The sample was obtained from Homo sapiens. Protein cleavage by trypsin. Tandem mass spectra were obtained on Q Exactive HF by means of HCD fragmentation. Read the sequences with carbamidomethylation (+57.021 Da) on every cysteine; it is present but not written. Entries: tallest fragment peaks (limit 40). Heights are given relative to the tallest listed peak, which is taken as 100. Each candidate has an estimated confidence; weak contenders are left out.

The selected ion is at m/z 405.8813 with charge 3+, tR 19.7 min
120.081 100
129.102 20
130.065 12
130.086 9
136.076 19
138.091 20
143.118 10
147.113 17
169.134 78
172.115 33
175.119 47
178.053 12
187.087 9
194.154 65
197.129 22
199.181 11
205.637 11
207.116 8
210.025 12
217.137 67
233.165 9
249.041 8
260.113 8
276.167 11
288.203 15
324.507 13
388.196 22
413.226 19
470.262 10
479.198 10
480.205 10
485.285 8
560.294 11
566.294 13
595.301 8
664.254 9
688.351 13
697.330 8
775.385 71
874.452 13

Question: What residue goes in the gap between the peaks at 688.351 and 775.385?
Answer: Here the gap is 87.034, a match for serine (S) with its residue mass of 87.032.

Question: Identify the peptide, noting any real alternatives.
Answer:
1. MLPVSGAFHTR, 0.99

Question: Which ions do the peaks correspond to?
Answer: 120.081 [F immonium]; 169.134 [int PV-28]; 175.119 [y1]; 197.129 [int PV]; 207.116 [y3(2+)]; 217.137 [a2]; 276.167 [y2]; 324.507 [y9(3+)]; 388.196 [y7(2+)]; 413.226 [y3]; 560.294 [y4]; 688.351 [y6]; 775.385 [y7]; 874.452 [y8]